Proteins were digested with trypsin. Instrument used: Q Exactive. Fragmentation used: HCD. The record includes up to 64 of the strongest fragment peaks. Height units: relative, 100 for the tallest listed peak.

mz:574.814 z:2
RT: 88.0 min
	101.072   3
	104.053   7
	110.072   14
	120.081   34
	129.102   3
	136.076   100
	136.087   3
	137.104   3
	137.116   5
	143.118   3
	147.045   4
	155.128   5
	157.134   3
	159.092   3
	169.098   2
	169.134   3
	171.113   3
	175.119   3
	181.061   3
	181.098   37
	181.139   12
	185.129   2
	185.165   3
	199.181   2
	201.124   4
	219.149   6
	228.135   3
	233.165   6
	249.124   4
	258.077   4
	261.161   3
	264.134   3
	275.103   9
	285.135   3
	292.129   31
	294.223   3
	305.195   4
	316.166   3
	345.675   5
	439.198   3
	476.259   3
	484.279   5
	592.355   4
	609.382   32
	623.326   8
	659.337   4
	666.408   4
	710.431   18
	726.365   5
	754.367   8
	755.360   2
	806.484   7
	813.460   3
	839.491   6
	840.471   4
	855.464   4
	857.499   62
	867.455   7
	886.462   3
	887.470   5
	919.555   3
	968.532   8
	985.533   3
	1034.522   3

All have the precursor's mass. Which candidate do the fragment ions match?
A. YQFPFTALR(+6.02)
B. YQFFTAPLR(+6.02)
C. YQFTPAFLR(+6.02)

It's C: YQFTPAFLR(+6.02).

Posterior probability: 99%
Annotated peaks:
* 136.076 = immonium Y
* 857.499 = y7
* 120.081 = immonium F
* 609.382 = y5
* 292.129 = b2
* 710.431 = y6
* 181.139 = y1
* 275.103 = b2-NH3
* 968.532 = y8-NH3
* 233.165 = FL-CO internal
* 839.491 = y7-H2O
* 484.279 = y8-H2O²⁺
* 305.195 = y5²⁺
* 840.471 = y7-NH3
* 592.355 = y5-NH3
* 249.124 = FT internal
* 439.198 = b3
* 261.161 = FL internal
* 264.134 = a2
* 101.072 = immonium Q
* 294.223 = y2
* 316.166 = PAF internal
* 169.098 = PA internal